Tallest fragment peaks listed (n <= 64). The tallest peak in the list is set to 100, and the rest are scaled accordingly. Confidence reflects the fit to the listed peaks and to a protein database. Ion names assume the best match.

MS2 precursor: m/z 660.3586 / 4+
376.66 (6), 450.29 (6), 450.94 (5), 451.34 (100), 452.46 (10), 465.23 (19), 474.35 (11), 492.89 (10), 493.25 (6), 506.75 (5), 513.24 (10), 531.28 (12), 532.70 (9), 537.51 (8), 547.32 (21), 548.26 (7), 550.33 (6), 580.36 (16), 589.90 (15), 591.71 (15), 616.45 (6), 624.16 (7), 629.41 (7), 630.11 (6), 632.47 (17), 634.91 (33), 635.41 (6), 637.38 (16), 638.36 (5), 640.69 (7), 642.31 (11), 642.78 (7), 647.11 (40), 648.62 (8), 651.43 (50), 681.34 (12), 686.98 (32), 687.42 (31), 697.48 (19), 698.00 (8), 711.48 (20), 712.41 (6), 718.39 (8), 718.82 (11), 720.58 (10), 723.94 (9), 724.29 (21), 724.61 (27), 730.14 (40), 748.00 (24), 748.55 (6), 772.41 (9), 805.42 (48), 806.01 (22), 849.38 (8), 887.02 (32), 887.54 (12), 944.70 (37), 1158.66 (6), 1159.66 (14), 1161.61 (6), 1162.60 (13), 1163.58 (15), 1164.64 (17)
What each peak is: y1+ (451.34) | y1+ M+1 (452.46) | y2+ (580.36) | b5++ (589.90) | y3+ (637.38) | y3+ M+1 (638.36) | b6++ (647.11) | b7++ (697.48) | b8++ (748.00) | b9++ (805.42) | y5-NH3+ (849.38) | b10++ (887.02) | b11++ (944.70)
Peptide candidates:
- [+304.2071]-K[+304.2071]VEVNNTTDYDNGEK[+304.2071]: 0.99
Modified residues: a TMTpro tag on the N-terminus, a TMTpro tag on K1 and a TMTpro tag on K15; Chemical formula: C95[13C]21H187N23[15N]6O39; Calculated mass: 2637.4068 Da; Backbone bonds with an ion: 10 of 14; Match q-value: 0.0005; Protein: L-arabinose-binding periplasmic protein AraF (KY5_6804c, A0A291QJR7); Position in protein: 323-337; Taxon: Streptomyces formicae; Observed mass: 2637.405 Da; Residues whose order the peaks leave open: K1-N5

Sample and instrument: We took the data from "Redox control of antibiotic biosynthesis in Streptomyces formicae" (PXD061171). Species of origin: Streptomyces formicae. Conditions of this sample: material: whole-cell biomass; medium: SFM agar; time: 5 days growth. The proteins underwent trypsin digestion. The measurements used Orbitrap Eclipse as the mass spectrometer and CID for fragmentation. Fragment m/z values are accurate only to about 0.5.